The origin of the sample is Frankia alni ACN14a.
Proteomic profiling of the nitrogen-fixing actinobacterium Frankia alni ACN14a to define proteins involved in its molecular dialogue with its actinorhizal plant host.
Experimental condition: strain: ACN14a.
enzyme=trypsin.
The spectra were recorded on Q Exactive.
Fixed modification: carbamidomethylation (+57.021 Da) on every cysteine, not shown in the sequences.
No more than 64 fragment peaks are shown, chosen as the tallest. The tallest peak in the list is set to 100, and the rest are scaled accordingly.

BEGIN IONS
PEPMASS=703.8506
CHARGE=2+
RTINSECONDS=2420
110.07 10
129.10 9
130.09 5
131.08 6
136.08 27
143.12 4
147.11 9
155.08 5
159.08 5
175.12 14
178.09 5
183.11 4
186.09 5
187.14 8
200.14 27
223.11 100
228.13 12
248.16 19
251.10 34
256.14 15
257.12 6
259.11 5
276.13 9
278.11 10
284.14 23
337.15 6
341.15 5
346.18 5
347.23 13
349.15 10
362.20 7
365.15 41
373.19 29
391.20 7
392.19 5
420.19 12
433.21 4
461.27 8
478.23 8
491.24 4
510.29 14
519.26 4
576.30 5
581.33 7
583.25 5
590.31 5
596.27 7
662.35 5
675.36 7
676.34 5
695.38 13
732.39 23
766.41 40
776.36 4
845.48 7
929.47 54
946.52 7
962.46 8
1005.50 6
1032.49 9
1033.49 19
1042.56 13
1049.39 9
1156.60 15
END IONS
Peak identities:
129.10,y(1)-H2O
130.09,y(1)-NH3
136.08,imm. Y
147.11,y(1)
186.09,internal AN
200.14,internal NL-CO
223.11,a(2)
228.13,internal NL
248.16,y(2)
251.10,b(2)
278.11,internal YN
337.15,a(3)
347.23,y(3)
349.15,internal YAN
365.15,b(3)
391.20,internal YNL
420.19,internal YANA
478.23,b(4)
510.29,y(4)
581.33,y(5)
695.38,y(6)
766.41,y(7)
929.47,y(8)
1042.56,y(9)
1156.60,y(10)
Suggested sequence: SYNLYANAYVTK, confident
Mods: none
Elemental formula: C65H95N15O20
Calculated mass: 1405.6878 Da
Mass error: -0.8 ppm
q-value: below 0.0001
Source protein: Response regulator (FRAAL6792, Q0RAX5)
Precursor neutral mass: 1405.687 Da
Order not shown by the fragments: S1-Y2